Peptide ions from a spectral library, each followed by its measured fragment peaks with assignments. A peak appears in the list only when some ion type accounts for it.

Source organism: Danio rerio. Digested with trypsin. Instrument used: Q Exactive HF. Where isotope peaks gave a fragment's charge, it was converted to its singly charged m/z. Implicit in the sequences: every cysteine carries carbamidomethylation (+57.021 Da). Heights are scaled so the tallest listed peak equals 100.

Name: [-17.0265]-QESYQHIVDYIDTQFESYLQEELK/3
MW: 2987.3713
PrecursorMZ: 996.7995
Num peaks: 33
212.105 4 int(TQ-H2O)
217.082 10 int(ES)
230.114 11 int(TQ)
242.150 7 int(LQ)
249.125 4 int(FE-CO)
251.103 4 int(SY)
260.197 6 y2
277.118 4 int(FE)
327.131 7 int(DTQ-H2O)
345.140 7 int(DTQ)
371.231 4 y3-H2O
389.239 6 y3
507.208 5 int(DYID)
518.282 13 y4
628.325 4 y5-H2O
629.315 8 y5-NH3
646.342 22 y5
756.290 19 b6
759.426 31 y6
788.359 6 b13^2+
869.375 35 b7
922.481 33 y7
968.448 62 b8
1009.522 59 y8
1083.481 51 b9
1138.564 52 y9
1218.548 6 a10
1246.538 100 b10
1285.636 71 y10
1359.618 59 b11
1474.643 13 b12
1629.761 5 y13
1703.750 6 b14
Est. probability: 99%

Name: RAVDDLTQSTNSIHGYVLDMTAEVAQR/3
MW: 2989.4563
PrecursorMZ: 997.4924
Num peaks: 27
442.242 3 b4
557.269 3 b5
771.395 1 b7
774.412 2 y7
899.459 2 b8
905.452 6 y8
1020.480 6 y9
1133.562 9 y10
1201.567 1 b11
1232.628 6 y11
1270.599 4 b12-H2O
1288.610 2 b12
1373.698 3 a13
1395.691 4 y12
1401.699 9 b13
1452.716 12 y13
1538.756 9 b14
1589.775 11 y14
1595.780 6 b15
1758.838 10 b16
1857.908 8 b17
1970.988 4 b18
2086.025 6 b19
2434.186 2 y22
2518.170 2 b23
2549.219 2 y23
2990.461 100 p
Est. probability: 99%